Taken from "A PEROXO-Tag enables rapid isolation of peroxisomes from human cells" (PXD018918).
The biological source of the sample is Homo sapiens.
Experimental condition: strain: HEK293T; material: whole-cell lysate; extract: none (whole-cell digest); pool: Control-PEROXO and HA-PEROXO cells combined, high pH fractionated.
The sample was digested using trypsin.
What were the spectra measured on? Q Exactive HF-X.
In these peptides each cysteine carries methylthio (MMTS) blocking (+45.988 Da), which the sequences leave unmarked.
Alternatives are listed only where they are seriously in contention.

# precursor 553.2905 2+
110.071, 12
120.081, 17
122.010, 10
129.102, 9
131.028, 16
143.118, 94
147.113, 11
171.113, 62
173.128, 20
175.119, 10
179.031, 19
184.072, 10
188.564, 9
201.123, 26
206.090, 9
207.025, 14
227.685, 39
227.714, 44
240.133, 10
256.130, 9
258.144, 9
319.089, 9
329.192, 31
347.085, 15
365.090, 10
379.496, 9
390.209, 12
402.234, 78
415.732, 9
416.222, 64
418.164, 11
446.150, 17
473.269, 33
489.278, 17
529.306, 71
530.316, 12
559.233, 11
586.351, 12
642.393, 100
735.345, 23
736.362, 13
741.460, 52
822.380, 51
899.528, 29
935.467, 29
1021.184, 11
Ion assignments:
- 143.118: a2
- 402.234: y4
- 171.113: b2
- 822.380: y8
- 473.269: y5
- 935.467: y9
- 201.123: y2-NH3
- 735.345: y7
- 586.351: y6
- 147.113: y1
- 256.130: int. APS
- 129.102: y1-H2O
Best hit: AVLSCIAPSAK
Posterior probability: 0.99
Alternative assignments: none
Elemental formula: C47H84N12O14S2; Monoisotopic mass: 1104.5671 Da; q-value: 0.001; Protein's organism: Homo sapiens; Precursor neutral mass: 1104.566 Da; Order not shown by the fragments: A1-V2, P8-A10